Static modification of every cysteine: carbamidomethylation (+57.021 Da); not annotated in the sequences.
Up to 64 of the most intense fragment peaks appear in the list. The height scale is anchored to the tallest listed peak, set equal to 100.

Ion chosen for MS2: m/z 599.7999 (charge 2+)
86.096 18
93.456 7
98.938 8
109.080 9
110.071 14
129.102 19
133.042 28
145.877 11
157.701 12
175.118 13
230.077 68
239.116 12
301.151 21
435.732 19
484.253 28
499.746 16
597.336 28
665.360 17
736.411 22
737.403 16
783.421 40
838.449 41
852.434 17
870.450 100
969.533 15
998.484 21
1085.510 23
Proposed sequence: DGGVSWIEAHK - 90%
Precursor error: +6.2 ppm | Cleavages seen: 5 of 10 | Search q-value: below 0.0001 | Residues whose order the peaks leave open: D1-G3, E8-K11
Peak assignments: 86.096 imm(L/I); 110.071 imm(H); 129.102 y1-H2O; 230.077 b3; 301.151 internal GGVS; 435.732 y7²⁺; 484.253 y4; 597.336 y5; 783.421 y6; 852.434 y7-H2O; 870.450 y7; 969.533 y8

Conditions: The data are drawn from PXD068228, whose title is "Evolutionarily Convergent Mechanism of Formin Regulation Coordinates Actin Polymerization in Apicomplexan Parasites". The analysed material came from Toxoplasma gondii ME49. Recorded for this sample: strain: ME49; extract: in-gel tryptic digest. Protein digestion was performed with trypsin. Recorded on Orbitrap Eclipse.